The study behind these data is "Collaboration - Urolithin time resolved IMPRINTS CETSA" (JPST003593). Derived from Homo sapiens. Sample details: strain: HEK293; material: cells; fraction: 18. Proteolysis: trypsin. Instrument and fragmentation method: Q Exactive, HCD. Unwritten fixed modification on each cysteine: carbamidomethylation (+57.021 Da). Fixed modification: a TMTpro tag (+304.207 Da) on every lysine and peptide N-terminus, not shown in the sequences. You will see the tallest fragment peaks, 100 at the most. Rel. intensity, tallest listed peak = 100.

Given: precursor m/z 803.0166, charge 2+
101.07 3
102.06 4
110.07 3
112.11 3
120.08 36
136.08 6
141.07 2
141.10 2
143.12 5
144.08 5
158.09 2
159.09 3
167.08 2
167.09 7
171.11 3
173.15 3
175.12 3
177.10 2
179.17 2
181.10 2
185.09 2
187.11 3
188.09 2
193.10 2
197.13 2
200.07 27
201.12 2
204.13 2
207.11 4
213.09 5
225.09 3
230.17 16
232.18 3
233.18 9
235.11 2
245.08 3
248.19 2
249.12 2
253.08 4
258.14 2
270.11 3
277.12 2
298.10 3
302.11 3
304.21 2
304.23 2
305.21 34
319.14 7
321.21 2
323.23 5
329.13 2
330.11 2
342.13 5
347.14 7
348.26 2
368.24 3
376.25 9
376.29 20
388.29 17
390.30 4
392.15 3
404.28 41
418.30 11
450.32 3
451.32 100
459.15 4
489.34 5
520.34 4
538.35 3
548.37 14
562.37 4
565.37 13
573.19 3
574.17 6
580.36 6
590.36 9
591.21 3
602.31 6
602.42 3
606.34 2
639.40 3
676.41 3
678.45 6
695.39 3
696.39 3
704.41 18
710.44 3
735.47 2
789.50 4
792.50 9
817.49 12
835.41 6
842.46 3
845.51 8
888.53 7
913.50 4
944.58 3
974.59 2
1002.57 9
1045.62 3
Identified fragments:
451.32  y1 +K
548.37  y2 +P
376.25  b1 +A
489.34  b2 +L
602.42  b3 +L
845.51  b5 +QD
944.58  b6 +V
348.26  a1
101.07  imm(Q)
305.21  cleaved tag
Peptide call: ALLQDVLPK 98%
PTMs: only the fixed ones | Monoisotopic mass: 1604.0158 Da | Precursor error: +1.8 ppm | Bonds covered: 7 of 8 | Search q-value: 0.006 | Protein's organism: Homo sapiens | Order not fixed by the main ion series: Q4-D5